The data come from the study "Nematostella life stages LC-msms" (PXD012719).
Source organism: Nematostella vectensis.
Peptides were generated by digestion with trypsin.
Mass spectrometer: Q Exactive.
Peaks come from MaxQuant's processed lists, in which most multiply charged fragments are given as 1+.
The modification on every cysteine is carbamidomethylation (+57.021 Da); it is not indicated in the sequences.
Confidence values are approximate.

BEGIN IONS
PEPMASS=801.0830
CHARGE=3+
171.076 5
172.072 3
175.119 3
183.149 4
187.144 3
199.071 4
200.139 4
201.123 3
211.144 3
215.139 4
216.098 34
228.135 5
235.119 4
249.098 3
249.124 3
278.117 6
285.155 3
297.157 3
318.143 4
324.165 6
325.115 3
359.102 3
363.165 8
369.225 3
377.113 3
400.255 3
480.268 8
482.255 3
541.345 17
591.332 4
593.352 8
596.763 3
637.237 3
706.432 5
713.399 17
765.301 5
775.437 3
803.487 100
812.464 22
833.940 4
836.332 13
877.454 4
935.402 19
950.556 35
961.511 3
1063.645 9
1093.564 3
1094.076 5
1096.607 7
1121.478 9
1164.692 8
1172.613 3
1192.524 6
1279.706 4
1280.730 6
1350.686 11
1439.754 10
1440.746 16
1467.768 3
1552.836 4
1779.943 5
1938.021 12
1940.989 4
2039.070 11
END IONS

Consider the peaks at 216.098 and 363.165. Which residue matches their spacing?
Taking the difference yields 147.067, in agreement with phenylalanine (F), residue mass 147.068.

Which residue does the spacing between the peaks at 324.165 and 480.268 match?
The residue matching the gap of 156.103 is arginine (R), residue mass 156.101.

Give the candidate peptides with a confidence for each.
TNFTGTLNICDTLFPLLRPHA (0.99)

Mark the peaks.
803.49 (y7), 950.56 (y8), 216.10 (b2), 1440.75 (y12 13C), 1938.02 (y17), 2039.07 (y18), 1439.75 (y12), 1063.65 (y9), 363.17 (b3), 1164.69 (y10), 593.35 (y5), 480.27 (y4), 324.17 (y3), 228.14 (int(LN)), 1779.94 (y15), 706.43 (y6), 183.15 (int(PL-CO)), 1279.71 (y11), 1552.84 (y13), 200.14 (int(LN-CO)), 199.07 (b2-NH3), 235.12 (int(PH)), 833.94 (y14^2+), 215.14 (int(TL)), 377.11 (int(CDT)), 359.10 (int(CDT-H2O)), 249.12 (int(FT)), 187.14 (int(TL-CO)), 211.14 (int(PL)), 1093.56 (y19^2+)

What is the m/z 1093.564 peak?
Ion: y19^2+. m/z: 1093.564. Corresponds to the last 19 residues (FTGTLNICDTLFPLLRPHA), charge 2+.

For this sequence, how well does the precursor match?
The deviation from the calculated m/z of 801.0826 is +0.5 ppm.

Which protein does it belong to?
carbonyl reductase (NADPH) (NEMVEDRAFT_v1g238099, A7RGK5), residues 114 to 134.

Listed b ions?
b2 and b3.